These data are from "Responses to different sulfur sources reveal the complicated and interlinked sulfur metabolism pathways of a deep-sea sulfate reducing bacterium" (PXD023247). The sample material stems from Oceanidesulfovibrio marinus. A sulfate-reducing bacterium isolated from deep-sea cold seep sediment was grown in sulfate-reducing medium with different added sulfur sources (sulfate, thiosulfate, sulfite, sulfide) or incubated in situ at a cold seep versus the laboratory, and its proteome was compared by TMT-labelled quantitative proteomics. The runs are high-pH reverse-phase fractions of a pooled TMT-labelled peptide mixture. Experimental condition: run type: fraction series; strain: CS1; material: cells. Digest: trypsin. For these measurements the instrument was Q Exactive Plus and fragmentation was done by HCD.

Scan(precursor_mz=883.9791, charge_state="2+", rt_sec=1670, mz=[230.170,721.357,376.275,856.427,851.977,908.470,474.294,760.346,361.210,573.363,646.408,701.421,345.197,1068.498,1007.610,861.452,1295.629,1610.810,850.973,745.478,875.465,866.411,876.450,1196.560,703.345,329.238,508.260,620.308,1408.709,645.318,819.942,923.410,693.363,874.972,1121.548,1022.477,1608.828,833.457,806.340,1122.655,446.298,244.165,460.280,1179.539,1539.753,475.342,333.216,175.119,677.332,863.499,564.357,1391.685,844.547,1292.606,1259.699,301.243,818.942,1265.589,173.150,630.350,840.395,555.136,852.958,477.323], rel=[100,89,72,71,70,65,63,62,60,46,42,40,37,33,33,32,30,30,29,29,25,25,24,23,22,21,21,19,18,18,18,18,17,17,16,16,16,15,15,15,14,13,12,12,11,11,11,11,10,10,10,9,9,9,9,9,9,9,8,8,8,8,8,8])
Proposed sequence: [TMT6plex]-DYHDYVVGNVK[TMT6plex]
Confidence in the match: near certain, 99%
Mods: a TMT 6/10/11-plex tag on the N-terminus and a TMT 6/10/11-plex tag on K11 | Formula: C75[13C]8H125N17[15N]2O23 | Precursor error: +1.8 ppm | Matched intensity: 34% | Order taken from the database: G8-N9
Marked peaks:
376.275,y1
475.342,y2
646.408,y4
745.478,y5
844.547,y6
1007.610,y7
1259.699,y9
630.350,y9(2+)
345.197,b1
508.260,b2
645.318,b3
760.346,b4
923.410,b5
1022.477,b6
1121.548,b7
1292.606,b9
1391.685,b10
874.972,prec-H2O(2+)
875.465,prec-NH3(2+)
230.170,tag ion